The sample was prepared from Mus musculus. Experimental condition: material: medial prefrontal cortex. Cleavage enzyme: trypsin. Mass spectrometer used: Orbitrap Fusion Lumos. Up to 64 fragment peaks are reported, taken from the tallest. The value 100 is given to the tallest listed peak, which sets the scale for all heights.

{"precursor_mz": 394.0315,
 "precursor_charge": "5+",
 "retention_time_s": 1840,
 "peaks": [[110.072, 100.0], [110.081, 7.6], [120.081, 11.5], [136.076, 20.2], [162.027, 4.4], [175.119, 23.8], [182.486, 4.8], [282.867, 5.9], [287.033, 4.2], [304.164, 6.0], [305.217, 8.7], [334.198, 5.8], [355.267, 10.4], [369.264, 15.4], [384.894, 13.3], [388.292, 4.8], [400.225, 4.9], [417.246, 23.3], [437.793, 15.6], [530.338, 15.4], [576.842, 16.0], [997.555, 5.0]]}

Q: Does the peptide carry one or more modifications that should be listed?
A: Yes, report a TMTpro tag on the N-terminus and a TMTpro tag on K1.

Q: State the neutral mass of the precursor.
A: Multiplying (m/z − 1.00728) by 5 gives a neutral mass of 1965.121 Da.

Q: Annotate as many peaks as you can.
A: 110.072 (imm. H); 120.081 (imm. F); 136.076 (imm. Y); 175.119 (y1); 304.164 (y2); 305.217 (tag ion); 334.198 (y5 2+); 369.264 (b1 2+); 384.894 (b4 3+); 400.225 (y3-NH3); 417.246 (y3); 437.793 (b2 2+); 530.338 (y4); 576.842 (b4 2+)

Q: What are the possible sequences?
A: [TMTpro]-K[TMTpro]HYDFHILER, high, 99%

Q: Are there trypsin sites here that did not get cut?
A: 1, after K1.

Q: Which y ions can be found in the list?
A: y1, y2, y3, y4 and y5.